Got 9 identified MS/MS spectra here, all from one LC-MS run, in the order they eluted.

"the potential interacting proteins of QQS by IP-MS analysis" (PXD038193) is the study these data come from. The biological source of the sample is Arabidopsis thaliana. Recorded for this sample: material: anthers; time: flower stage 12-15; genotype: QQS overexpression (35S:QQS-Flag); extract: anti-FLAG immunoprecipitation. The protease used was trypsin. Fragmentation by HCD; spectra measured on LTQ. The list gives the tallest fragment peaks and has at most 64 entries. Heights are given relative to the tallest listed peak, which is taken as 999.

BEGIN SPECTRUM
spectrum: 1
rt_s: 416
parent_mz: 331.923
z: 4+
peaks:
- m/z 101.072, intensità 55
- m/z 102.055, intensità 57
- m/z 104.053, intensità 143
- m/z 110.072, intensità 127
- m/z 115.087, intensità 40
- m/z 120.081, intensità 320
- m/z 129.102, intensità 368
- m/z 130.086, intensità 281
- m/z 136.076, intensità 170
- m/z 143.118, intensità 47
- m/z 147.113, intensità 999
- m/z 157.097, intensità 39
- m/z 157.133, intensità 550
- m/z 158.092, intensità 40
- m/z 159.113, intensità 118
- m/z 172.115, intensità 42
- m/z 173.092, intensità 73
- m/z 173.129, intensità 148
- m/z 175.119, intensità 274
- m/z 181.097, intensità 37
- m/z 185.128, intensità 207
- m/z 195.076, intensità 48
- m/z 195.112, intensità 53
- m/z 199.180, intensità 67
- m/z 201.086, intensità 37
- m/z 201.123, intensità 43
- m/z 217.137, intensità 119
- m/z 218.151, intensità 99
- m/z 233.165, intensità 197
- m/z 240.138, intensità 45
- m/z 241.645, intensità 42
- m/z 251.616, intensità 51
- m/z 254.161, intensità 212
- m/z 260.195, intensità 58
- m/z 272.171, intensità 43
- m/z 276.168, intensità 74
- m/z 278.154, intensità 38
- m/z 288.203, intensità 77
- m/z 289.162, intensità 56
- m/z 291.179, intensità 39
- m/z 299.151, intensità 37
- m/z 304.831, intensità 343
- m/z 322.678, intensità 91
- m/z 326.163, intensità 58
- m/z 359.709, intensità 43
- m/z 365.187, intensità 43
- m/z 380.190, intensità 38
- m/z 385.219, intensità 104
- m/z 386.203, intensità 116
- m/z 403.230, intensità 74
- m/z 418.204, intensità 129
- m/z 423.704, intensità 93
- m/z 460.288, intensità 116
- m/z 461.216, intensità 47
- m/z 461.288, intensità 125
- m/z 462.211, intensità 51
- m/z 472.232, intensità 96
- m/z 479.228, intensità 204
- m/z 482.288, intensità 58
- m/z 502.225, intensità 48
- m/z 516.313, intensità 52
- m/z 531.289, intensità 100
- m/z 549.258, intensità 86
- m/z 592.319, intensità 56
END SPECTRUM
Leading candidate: RPQPSDSERPR (0.90)
Peaks accounted for: 175.119 y1 | 254.161 b2 | 472.232 y8^2 | 423.704 y7^2 | 322.678 y5^2 | 102.055 Imm-E | 101.072 Imm-Q | 240.138 b4^2 | 365.187 b3-NH3 | 272.171 y2 | 158.092 y1-NH3 | 380.190 y6^2

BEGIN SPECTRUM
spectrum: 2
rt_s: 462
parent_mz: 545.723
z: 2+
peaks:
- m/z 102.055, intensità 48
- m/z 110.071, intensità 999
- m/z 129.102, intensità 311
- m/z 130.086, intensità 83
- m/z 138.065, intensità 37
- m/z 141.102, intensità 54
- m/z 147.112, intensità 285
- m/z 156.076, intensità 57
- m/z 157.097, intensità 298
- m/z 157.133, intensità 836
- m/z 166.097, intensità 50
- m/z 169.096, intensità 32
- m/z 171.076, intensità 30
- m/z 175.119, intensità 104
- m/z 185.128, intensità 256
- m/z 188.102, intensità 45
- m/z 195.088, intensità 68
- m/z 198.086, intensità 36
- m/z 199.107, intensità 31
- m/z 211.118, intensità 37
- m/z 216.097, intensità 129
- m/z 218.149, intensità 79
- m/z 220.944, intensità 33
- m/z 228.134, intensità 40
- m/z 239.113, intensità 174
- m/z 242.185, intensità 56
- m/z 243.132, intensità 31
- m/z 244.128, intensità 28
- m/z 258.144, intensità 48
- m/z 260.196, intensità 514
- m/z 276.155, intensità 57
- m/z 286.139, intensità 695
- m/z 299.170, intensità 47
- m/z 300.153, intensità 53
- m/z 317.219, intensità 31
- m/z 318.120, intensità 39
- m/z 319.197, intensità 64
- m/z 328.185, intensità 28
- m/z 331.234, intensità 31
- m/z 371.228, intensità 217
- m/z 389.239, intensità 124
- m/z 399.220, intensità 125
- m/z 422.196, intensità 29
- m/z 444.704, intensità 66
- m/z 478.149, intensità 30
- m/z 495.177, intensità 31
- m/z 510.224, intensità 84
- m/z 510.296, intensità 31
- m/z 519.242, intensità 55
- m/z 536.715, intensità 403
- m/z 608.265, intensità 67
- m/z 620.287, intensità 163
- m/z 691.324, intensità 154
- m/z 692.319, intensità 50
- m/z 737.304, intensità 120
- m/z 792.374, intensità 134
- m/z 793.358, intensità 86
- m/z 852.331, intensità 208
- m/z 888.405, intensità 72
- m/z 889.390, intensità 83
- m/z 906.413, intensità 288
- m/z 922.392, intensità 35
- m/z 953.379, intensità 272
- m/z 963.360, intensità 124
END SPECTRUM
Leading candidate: HTDELC(+57.02)C(+57.02)R (0.95)
Peaks accounted for: 110.071 Imm-H | 536.715 precursor-H2O^2 | 953.379 y7 | 852.331 y6 | 239.113 b2 | 737.304 y5 | 175.119 y1 | 608.265 y4 | 102.055 Imm-E | 318.120 y2-NH3 | 211.118 a2 | 495.177 y3 | 478.149 y3-NH3

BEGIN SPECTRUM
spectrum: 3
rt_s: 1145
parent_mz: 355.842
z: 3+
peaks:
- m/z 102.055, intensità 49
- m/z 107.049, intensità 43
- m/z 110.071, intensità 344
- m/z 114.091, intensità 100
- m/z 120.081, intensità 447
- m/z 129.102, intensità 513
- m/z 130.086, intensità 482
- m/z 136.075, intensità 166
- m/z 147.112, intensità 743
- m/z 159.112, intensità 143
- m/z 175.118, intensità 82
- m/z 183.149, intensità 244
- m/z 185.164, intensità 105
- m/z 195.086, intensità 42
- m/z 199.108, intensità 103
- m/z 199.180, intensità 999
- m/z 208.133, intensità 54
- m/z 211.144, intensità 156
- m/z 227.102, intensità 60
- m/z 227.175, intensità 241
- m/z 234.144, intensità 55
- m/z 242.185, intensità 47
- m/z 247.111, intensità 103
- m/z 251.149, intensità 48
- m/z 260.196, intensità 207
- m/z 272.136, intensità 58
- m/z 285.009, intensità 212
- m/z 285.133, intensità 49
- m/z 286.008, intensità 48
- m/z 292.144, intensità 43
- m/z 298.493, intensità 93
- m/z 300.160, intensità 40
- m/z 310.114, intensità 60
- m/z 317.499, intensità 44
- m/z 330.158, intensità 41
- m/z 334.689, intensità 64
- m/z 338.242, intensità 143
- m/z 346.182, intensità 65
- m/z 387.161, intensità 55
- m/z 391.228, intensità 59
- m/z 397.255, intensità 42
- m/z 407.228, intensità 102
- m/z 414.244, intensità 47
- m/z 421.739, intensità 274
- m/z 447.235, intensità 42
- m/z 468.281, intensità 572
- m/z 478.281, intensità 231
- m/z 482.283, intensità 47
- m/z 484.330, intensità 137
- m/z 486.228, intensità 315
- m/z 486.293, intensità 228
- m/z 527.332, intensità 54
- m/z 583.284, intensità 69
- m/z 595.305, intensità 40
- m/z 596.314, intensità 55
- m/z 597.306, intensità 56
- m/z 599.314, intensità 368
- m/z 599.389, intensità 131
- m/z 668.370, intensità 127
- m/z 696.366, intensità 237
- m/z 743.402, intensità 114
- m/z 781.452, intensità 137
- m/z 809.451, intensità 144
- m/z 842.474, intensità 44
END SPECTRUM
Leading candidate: DGHVMEHLK (0.98)
Peaks accounted for: 147.112 y1 | 129.102 y1-H2O | 130.086 y1-NH3 | 110.071 Imm-H | 260.196 y2 | 298.493 y7^3 | 310.114 b3 | 102.055 Imm-E | 242.185 y2-H2O | 317.499 y8^3 | 397.255 y3 | 447.235 y7^2

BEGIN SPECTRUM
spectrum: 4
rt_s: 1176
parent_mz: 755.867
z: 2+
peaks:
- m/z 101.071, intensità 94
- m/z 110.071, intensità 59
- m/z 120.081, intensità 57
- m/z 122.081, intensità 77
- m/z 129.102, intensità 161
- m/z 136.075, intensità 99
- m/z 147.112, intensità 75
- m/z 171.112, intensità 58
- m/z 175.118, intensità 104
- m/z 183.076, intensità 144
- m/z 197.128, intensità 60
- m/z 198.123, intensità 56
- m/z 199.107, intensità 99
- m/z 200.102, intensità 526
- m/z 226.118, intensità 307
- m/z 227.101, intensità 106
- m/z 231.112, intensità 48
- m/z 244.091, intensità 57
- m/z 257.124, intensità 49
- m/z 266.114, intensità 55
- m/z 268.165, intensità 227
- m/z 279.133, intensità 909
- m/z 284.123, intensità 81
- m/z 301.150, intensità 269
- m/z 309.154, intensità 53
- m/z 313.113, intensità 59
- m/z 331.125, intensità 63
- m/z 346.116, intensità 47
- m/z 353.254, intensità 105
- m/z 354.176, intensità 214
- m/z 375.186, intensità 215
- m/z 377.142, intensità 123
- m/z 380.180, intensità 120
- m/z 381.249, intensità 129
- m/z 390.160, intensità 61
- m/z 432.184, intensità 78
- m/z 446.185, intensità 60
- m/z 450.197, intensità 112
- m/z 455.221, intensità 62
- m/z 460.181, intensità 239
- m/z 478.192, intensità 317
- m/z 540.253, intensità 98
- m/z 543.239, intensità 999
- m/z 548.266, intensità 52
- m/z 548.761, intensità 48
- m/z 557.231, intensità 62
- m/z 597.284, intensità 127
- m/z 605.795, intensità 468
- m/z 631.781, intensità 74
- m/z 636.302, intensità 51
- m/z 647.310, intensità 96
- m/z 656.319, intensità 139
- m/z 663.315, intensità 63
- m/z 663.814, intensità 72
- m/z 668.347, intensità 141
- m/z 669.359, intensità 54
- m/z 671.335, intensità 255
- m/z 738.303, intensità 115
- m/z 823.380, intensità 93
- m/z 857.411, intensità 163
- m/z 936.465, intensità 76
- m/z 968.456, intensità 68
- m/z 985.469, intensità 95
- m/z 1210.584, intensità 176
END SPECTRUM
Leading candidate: AQTPQQWKPPSQD (0.99)
Peaks accounted for: 543.239 y5 | 200.102 b2 | 605.795 y10^2 | 226.118 int. PQ | 301.150 b3 | 671.335 y6 | 354.176 int. PQQ | 1210.584 y10 | 857.411 y7 | 183.076 b2-NH3 | 668.347 int. PQQWK | 656.319 y11^2 | 597.284 y10-NH3^2 | 199.107 int. TP | 540.253 int. PQQW | 647.310 y11-H2O^2 | 985.469 y8 | 101.071 Imm-Q | 284.123 b3-NH3 | 331.125 y3-H2O | 455.221 int. QTPQ | 446.185 y4 | 171.112 int. TP-CO | 244.091 y2-H2O | 198.123 int. PQ-CO | 548.266 y9-H2O^2 | 636.302 b6-H2O | 257.124 int. QQ

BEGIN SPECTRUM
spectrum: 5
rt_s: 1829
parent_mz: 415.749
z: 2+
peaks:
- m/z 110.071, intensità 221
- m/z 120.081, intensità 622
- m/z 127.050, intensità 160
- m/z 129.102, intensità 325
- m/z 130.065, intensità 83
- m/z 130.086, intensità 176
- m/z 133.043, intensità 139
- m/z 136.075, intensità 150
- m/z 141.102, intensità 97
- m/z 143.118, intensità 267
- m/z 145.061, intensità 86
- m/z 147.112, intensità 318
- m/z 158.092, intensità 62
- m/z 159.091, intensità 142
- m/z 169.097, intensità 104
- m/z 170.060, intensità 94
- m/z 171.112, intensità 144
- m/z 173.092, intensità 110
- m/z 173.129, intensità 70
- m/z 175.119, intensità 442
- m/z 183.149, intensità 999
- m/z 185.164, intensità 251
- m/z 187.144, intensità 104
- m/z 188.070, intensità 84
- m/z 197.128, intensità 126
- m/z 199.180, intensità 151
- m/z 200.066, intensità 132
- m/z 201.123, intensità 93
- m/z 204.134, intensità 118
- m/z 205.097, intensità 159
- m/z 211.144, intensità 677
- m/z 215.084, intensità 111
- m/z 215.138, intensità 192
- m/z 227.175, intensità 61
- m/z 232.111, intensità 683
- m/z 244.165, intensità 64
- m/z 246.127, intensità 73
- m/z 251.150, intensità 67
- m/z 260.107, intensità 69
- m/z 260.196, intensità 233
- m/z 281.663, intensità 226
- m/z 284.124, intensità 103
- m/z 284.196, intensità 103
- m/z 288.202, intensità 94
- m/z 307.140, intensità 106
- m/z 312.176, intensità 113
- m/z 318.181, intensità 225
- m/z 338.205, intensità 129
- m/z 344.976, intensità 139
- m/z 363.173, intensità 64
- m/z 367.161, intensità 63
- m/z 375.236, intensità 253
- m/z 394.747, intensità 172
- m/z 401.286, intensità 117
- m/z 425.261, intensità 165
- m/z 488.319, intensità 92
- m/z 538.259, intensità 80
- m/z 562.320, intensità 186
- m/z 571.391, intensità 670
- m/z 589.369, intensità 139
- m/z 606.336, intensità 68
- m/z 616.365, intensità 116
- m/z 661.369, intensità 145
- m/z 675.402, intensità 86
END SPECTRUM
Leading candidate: C(+57.02)VGLLLR (0.90)
Peaks accounted for: 232.111 a2 | 571.391 y5 | 175.119 y1 | 133.043 a1 | 401.286 y3 | 288.202 y2 | 260.107 b2 | 158.092 y1-NH3

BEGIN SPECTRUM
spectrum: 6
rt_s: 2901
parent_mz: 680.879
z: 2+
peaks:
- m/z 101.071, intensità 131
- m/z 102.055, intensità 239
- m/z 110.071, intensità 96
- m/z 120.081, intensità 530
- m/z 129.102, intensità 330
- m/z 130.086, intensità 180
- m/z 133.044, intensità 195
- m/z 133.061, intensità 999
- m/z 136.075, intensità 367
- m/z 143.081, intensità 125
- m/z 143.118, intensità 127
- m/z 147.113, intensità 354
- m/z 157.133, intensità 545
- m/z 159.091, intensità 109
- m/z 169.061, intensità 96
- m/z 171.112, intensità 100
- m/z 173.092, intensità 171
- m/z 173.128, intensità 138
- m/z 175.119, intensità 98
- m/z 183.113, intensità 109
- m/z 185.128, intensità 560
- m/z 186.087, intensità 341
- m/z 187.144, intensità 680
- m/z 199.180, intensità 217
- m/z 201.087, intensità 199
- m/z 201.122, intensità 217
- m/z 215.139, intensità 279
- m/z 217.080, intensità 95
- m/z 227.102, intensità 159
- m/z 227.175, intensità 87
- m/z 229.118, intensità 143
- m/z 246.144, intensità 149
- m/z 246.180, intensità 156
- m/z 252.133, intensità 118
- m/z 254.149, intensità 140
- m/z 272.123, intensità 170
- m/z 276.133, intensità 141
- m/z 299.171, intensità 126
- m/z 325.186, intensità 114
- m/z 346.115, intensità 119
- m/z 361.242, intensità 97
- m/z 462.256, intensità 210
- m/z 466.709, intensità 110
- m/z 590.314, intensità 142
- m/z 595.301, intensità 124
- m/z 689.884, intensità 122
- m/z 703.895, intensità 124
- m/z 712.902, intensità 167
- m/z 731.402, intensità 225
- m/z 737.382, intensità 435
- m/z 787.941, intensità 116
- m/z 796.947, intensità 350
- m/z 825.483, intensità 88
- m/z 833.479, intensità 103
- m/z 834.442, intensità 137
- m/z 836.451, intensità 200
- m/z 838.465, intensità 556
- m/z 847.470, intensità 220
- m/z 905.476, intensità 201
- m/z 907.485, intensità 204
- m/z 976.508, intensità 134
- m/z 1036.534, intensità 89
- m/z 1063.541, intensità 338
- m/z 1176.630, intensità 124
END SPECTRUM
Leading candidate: AIISAAC(+57.02)ALETLK (0.99)
Peaks accounted for: 185.128 b2 | 157.133 a2 | 147.113 y1 | 1063.541 y10 | 129.102 y1-H2O | 102.055 Imm-E | 905.476 y8 | 133.044 Imm-C(cam) | 130.086 y1-NH3 | 834.442 y7 | 976.508 y9 | 1176.630 y11 | 361.242 y3

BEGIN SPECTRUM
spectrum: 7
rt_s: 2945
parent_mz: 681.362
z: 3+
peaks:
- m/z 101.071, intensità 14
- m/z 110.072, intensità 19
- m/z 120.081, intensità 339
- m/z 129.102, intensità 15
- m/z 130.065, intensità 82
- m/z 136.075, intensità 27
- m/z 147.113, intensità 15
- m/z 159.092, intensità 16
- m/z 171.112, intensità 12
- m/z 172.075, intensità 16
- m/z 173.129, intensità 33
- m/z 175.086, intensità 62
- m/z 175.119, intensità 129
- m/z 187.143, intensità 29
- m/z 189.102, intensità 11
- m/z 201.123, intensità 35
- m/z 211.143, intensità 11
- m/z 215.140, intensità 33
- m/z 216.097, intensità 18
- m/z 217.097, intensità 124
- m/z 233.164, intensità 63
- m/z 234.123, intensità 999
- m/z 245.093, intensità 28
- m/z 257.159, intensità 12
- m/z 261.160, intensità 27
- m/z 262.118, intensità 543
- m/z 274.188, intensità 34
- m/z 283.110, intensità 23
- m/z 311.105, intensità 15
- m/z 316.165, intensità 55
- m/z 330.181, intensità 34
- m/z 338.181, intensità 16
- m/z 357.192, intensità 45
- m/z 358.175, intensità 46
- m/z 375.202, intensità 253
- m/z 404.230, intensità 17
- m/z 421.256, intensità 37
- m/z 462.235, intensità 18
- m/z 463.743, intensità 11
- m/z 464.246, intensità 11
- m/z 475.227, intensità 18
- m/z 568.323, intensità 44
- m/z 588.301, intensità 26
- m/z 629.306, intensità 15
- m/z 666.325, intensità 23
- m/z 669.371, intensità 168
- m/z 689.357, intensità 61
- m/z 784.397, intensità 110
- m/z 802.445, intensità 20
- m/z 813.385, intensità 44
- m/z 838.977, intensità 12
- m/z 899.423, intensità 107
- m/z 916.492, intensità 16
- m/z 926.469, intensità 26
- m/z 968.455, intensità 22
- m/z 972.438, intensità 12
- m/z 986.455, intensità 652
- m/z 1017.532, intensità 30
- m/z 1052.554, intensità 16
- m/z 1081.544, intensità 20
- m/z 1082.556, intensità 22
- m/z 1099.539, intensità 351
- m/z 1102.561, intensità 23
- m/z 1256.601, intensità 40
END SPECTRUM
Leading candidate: SIHAEQFLVTNLTLNGER (0.99)
Peaks accounted for: 120.081 Imm-F | 175.119 y1 | 689.357 y6 | 813.385 b7 | 201.123 b2 | 173.129 a2 | 1017.532 y9 | 926.469 b8 | 588.301 y5 | 666.325 b6 | 802.445 y7 | 110.072 Imm-H | 475.227 y4 | 916.492 y8 | 338.181 b3 | 101.071 Imm-Q | 464.246 b8^2 isotope | 463.743 b8^2

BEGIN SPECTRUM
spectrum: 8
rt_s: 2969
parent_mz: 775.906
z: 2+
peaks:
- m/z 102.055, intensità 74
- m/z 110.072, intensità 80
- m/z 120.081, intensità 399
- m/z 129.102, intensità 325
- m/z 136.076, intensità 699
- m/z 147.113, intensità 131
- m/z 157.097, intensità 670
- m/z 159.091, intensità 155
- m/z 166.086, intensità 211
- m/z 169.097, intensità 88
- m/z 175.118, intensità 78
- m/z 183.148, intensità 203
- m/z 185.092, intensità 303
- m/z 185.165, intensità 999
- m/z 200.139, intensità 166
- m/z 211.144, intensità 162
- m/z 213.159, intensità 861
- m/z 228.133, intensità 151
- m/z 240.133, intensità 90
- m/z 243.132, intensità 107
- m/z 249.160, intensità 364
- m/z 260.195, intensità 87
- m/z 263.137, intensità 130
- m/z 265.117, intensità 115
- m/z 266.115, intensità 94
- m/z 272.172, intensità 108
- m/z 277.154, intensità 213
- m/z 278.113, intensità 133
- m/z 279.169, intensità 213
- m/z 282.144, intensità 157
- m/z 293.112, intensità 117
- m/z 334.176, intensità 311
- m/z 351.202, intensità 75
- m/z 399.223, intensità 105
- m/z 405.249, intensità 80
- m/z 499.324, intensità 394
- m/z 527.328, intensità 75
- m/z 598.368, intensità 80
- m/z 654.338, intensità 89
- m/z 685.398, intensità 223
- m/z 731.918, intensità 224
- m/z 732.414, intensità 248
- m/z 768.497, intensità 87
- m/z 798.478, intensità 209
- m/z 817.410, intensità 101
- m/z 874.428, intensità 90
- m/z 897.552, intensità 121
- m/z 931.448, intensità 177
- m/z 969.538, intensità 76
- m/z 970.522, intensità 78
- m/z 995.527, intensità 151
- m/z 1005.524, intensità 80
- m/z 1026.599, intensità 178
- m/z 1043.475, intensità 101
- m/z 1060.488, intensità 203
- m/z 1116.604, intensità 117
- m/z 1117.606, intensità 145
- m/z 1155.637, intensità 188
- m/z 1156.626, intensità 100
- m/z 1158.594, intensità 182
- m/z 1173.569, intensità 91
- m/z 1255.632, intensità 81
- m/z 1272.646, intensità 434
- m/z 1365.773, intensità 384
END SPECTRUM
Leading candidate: VLEGPLKEEYNIF (0.99)
Peaks accounted for: 185.165 a2 | 213.159 b2 | 136.076 Imm-Y | 1272.646 b11 | 120.081 Imm-F | 279.169 y2 | 166.086 y1 | 1158.594 b10 | 995.527 b9 | 399.223 b4 | 1255.632 b11-NH3 | 102.055 Imm-E

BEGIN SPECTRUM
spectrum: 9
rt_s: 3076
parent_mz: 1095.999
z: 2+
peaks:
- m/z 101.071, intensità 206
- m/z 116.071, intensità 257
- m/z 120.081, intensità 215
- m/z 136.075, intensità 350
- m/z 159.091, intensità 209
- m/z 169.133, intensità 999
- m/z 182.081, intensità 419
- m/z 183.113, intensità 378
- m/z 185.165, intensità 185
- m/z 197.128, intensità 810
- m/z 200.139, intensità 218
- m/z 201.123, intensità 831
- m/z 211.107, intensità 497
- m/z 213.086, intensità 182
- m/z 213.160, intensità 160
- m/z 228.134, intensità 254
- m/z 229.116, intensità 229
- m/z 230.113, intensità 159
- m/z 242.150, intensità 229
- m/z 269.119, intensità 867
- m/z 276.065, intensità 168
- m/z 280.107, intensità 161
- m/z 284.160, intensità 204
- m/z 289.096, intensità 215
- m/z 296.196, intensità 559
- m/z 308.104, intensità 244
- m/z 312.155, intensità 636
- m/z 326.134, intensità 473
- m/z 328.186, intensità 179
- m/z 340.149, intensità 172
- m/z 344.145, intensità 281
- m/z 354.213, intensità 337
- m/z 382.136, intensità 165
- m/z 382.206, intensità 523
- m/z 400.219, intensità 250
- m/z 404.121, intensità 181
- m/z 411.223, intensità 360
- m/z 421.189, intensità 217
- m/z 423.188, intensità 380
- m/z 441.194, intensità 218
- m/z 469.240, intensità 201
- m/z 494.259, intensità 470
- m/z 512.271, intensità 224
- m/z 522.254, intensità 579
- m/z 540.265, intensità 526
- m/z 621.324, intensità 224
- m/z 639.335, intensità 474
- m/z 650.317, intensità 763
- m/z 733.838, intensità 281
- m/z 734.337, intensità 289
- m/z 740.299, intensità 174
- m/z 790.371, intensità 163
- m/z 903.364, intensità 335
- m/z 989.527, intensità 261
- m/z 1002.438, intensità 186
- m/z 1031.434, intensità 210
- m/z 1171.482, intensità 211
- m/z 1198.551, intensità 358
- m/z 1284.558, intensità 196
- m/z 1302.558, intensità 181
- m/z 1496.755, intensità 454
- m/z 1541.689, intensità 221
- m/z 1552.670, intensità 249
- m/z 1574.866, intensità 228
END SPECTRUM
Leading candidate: EVDPVVYNMLHEDPGNISY (0.90)
Peaks accounted for: 201.123 a2 | 650.317 y6 | 312.155 int. VDP | 522.254 b5-H2O | 296.196 int. PVV | 540.265 b5 | 382.206 int. PGNI | 211.107 b2-H2O | 639.335 b6 | 326.134 b3-H2O | 182.081 y1 | 423.188 b4-H2O | 411.223 int. VDPV | 136.075 Imm-Y | 344.145 b3 | 1552.670 y13 | 229.116 b2 | 621.324 b6-H2O | 512.271 a5 | 1541.689 b13 | 441.194 b4 | 1031.434 y9 | 469.240 int. PGNIS | 382.136 int. HED